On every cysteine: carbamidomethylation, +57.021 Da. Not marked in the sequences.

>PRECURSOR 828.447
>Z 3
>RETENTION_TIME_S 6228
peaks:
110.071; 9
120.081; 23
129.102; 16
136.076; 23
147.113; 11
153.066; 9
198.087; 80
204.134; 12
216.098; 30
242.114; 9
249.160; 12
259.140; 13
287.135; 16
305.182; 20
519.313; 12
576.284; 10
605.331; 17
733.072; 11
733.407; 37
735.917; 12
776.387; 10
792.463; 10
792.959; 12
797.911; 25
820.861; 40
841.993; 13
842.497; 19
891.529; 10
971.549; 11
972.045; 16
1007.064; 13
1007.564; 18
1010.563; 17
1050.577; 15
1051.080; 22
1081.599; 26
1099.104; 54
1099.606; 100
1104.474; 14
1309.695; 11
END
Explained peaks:
147.113 → y1
204.134 → y2
305.182 → y3
519.313 → y5
733.407 → y7
735.917 → y15²⁺
792.463 → y16²⁺
841.993 → y17²⁺
891.529 → y18²⁺
971.549 → y19²⁺
1007.064 → y20²⁺
1050.577 → y21²⁺
1099.104 → y22²⁺
216.098 → b3
287.135 → b4
129.102 → y1-H2O
198.087 → b3-H2O
259.140 → a4
242.114 → PGS internal
792.959 → y16²⁺ 13C
842.497 → y17²⁺ 13C
972.045 → y19²⁺ 13C
1007.564 → y20²⁺ 13C
1051.080 → y21²⁺ 13C
1099.606 → y22²⁺ 13C
First choice: GSAAPSACVVLGRPGSLVAVDTLTGK - 0.99
Modifications: only the fixed ones | Formula: C106H183N31O35S | Monoisotopic mass: 2482.3214 Da | Cleavages seen: 14 of 25 | From protein: Protein FAM234A (FAM234A, Q2HJE5) | Taxon: Bos taurus | Precursor neutral mass: 2482.319 Da | Residues the ladder does not order: G1-A3, G12-A19, V20-D21, T22-L23

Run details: Species of origin: Bos taurus. Sample details: material: rod outer segment membranes. The protease used was trypsin. The instrument in this experiment was Orbitrap Exploris 480; ions were fragmented by HCD.